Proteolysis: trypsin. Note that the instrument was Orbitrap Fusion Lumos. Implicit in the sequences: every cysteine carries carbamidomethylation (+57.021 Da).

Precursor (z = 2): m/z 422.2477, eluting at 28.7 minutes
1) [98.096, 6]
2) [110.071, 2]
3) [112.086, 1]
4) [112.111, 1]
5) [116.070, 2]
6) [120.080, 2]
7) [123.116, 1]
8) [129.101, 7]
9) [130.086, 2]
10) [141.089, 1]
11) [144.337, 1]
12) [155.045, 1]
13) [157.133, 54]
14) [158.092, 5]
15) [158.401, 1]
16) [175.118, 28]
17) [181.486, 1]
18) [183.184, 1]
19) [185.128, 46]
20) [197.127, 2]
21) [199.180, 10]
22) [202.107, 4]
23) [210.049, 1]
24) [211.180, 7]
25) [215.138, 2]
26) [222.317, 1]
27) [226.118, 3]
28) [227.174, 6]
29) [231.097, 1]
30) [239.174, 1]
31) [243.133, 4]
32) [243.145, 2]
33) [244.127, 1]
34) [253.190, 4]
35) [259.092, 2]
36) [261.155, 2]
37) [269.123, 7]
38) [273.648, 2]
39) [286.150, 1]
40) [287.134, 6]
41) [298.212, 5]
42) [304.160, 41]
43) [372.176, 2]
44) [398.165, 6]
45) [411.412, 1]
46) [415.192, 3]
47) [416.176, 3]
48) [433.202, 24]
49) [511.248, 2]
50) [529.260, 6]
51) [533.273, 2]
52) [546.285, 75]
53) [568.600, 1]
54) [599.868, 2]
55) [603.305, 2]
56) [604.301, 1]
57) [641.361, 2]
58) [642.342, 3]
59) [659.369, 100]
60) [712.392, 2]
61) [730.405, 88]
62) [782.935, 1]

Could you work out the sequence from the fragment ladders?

The uncharged mass of the precursor at m/z 422.2477 (2+) is 842.481 Da.

y series, C-terminal residue first, counted from water plus a proton (19.018):
y1 175.118: +156.100 = R
y2 304.160: +129.042 = E
y3 433.202: +129.042 = E
y4 546.285: +113.083 = L/I
y5 659.369: +113.084 = L/I
y6 730.405: +71.036 = A
From the last y ion to the intact peptide (MH+): 113.08 = L/I

b series | from N-terminus | start H+ (1.007):
b2 185.128: +184.121 = perhaps A + L/I (order unknown)
b3 298.212: +113.084 = L/I

Peptide matched to the spectrum: IAILEER, computed mass 842.486 Da. The steps do not tell L from I, so the letters chosen there are not shown by the ladders.

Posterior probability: 0.99
Matched peaks: immonium R-NH3 112.086 | a2 157.133 | y1-NH3 158.092 | y1 175.118 | b2 185.128 | internal IL-CO 199.180 | internal LE-CO 215.138 | internal IL 227.174 | internal EE-CO 231.097 | internal LE 243.133 | internal EE 259.092 | y4++ 273.648 | y2-H2O 286.150 | y2-NH3 287.134 | b3 298.212 | y2 304.160 | internal LEE 372.176 | y3-H2O 415.192 | y3-NH3 416.176 | y3 433.202 | y4-NH3 529.260 | y4 546.285 | y5-H2O 641.361 | y5-NH3 642.342 | y5 659.369 | y6-H2O 712.392 | y6 730.405